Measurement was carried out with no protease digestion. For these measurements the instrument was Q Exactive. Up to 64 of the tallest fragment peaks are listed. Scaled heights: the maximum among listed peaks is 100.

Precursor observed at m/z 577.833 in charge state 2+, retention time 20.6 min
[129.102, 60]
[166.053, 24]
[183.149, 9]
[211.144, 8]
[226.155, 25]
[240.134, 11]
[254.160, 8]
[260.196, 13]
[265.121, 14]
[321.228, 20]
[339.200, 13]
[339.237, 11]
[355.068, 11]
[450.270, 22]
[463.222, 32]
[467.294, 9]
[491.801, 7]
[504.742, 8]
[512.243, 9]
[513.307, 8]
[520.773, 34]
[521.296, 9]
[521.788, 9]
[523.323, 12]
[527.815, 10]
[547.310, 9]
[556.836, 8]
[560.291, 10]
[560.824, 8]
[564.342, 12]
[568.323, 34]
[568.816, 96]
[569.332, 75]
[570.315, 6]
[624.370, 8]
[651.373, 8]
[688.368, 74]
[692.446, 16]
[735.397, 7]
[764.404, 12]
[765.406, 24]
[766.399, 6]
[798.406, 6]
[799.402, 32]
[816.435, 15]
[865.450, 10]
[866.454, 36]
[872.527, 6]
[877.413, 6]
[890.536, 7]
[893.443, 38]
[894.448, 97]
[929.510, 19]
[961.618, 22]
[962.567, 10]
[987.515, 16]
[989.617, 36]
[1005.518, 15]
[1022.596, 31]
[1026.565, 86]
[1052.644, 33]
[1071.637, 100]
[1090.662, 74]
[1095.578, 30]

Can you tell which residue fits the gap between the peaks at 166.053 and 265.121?
Here the gap is 99.068, a match for valine (V) with its residue mass of 99.068.

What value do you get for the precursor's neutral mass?
It is 1153.651 Da, since (m/z − 1.00728) × 2 gives that value.

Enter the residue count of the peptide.
10 residues.

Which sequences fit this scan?
KPIQPKPTVM(+15.99) (99%)

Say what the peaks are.
y1 166.053, b2 226.155, y2 265.121, b3-H2O 321.228, internal PIQ 339.200, b3 339.237, b4-NH3 450.270, y4 463.222, b4 467.294, internal PKPTV 523.323, b5 564.342, y6-CH4SO 624.370, y6 688.368, b6 692.446, y7-H2O 798.406, y7-NH3 799.402, y7 816.435, b8-H2O 872.527, b8 890.536, y8 929.510, a9 961.618, y9-CH4SO 962.567, b9 989.617, y9 1026.565

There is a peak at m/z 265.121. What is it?
The ion at m/z 265.121 is y2, corresponding to the last 2 residues (VM), charge 1+.

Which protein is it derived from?
Zinc finger protein 609 (ZNF609, O15014), residues 702 to 711.

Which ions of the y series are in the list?
y1, y2, y4, y6, y7, y8 and y9.